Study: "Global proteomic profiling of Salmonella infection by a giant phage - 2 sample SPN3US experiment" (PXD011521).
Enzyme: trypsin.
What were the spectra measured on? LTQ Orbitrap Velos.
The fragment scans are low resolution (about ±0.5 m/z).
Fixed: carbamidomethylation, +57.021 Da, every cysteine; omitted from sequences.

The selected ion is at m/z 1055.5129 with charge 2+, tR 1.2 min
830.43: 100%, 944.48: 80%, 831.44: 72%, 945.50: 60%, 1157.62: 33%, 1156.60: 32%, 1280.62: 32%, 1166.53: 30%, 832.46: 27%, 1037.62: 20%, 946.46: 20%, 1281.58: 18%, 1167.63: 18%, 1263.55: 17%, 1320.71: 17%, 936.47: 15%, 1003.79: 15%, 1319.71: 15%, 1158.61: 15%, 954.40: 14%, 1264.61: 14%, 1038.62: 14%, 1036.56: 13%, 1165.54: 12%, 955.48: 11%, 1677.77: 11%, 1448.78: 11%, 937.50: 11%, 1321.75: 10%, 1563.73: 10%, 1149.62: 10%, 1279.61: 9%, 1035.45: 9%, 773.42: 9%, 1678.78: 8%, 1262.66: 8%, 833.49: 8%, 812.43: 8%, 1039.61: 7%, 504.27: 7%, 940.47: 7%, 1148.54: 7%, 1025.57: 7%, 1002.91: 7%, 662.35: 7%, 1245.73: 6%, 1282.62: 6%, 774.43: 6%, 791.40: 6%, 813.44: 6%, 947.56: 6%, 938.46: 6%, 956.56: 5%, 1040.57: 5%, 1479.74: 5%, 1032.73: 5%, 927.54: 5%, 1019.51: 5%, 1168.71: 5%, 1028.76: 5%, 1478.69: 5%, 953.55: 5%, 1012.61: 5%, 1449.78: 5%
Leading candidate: VGYINDQ(deam)YVLNPTQDELK
Confidence in the match: 0.98
Elemental formula: C94H144N22O33 | Calculated mass: 2109.0266 Da | Precursor error: -7.3 ppm | Intensity explained: 61% | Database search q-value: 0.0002 | Observed mass: 2109.011 Da
Interpreted peaks:
  830.43 y_7
  944.48 y_8
  945.50 y_8 13C
  1156.60 y_10
  1280.62 b_11
  1166.53 b_10
  1281.58 b_11 13C
  1167.63 b_10 13C
  1263.55 b_11-NH3
  936.47 b_8-H2O
  1319.71 y_11
  954.40 b_8
  1264.61 b_11-NH3 13C
  1036.56 b_9-NH3
  1677.77 y_14
  1448.78 y_12
  937.50 b_8-H2O 13C
  1563.73 y_13
  1149.62 b_10-NH3
  1035.45 b_9-H2O
  773.42 b_7-H2O or y_13-H2O 2+
  1678.78 y_14 13C
  1262.66 b_11-H2O
  812.43 y_7-H2O
  504.27 y_4
  1148.54 b_10-H2O
  1025.57 a_9
  662.35 b_6
  791.40 b_7
  1479.74 b_13 13C
  927.54 y_8-NH3
  1478.69 b_13
  1449.78 y_12 13C